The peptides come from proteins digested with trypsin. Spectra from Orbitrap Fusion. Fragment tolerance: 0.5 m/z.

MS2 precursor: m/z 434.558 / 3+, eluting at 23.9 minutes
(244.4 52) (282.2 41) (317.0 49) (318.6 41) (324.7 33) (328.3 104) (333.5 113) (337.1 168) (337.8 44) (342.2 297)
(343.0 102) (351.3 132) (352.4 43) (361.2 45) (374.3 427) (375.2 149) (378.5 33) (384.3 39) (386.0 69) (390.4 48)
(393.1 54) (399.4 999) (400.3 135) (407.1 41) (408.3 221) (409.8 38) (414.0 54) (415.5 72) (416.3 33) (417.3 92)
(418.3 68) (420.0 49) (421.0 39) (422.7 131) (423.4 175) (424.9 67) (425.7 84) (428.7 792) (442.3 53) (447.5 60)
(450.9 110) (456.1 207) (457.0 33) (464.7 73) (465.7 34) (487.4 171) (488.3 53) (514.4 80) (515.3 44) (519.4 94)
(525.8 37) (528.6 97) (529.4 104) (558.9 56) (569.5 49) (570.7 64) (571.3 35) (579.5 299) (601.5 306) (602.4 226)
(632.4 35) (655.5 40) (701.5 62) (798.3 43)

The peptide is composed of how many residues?
Number of residues: 13.

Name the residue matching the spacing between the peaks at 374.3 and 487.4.
For a gap of 113.1, the match is leucine or isoleucine (L/I), with residue mass 113.1.

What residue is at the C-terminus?
The residue is lysine (K).

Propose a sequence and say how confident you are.
GSGHQSFNLGAVK
Match probability: 0.99

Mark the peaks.
374.3 is y(4), 487.4 is y(5), 601.5 is y(6), 579.5 is y(11)(2+), 701.5 is b(7), 351.3 is b(7)(2+), 408.3 is b(8)(2+), 342.2 is b(7)-H2O(2+), 399.4 is b(8)-H2O(2+), 428.7 is prec-H2O(3+), 375.2 is y(4) isotope, 488.3 is y(5) isotope